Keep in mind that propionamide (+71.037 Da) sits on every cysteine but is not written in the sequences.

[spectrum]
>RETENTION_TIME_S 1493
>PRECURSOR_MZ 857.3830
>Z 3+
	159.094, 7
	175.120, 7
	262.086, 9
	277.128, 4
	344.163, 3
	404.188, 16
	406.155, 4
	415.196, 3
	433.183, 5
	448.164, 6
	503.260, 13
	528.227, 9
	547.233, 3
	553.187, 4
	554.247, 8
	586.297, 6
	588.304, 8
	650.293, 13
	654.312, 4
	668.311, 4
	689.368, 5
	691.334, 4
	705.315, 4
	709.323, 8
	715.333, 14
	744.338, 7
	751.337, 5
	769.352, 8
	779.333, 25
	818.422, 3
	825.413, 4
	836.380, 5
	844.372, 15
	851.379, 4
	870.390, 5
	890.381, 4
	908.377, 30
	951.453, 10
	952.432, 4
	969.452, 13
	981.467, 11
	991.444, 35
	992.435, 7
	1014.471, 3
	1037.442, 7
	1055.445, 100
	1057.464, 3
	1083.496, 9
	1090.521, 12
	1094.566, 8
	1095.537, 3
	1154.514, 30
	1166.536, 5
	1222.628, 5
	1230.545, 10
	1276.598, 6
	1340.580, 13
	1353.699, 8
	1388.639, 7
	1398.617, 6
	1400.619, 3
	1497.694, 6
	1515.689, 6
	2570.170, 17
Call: YDKFNTTVNM[+15.9949]WVFEEM[+15.9949]VNDR (prob. 99%)
Formula: C113H164N28O37S2; Precursor mass error: +0.7 ppm; Share of listed intensity explained: 69%; Cleavages seen: 13 of 19; Measured neutral mass: 2569.127 Da; Order not fixed by the main ion series: Y1-N5, V8-N9, N18-D19
Annotated peaks:
y1	175.120
y3	404.188
y4	503.260
y5	650.293
y6	779.333
y7	908.377
y8	1055.445
y8++	528.227
y9	1154.514
y10	1340.580
b5	668.311
b6	769.352
b7	870.390
b9	1083.496
b10	1230.545
b12	1515.689
y5-CH4SO	586.297
y6-CH4SO	715.333
y8-CH4SO	991.444
y8-H2O	1037.442
y9-CH4SO	1090.521
y10-CH4SO	1276.598
b6-H2O	751.337
b8-H2O	951.453
b8-NH3	952.432
b11-H2O	1398.617
b12-H2O	1497.694
prec-H2O+++	851.379
NM[+15.9949] internal	262.086
NM[+15.9949]W internal	448.164
VNM[+15.9949]W internal	547.233
W immonium	159.094

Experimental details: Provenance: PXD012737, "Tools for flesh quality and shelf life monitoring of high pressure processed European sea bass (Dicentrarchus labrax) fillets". Organism: Dicentrarchus labrax. The study tests how high pressure processing (600 MPa, 25 °C, 5 min) affects the quality and shelf life of European sea bass fillets stored at 2 °C, compared with unprocessed control fillets. Label-free SWATH-MS proteomics was run on pooled myofibrillar and sarcoplasmic protein extracts from control and processed fillets after short-term and long-term storage. Peptides were produced with trypsin as the protease. For these measurements the instrument was TripleTOF 5600.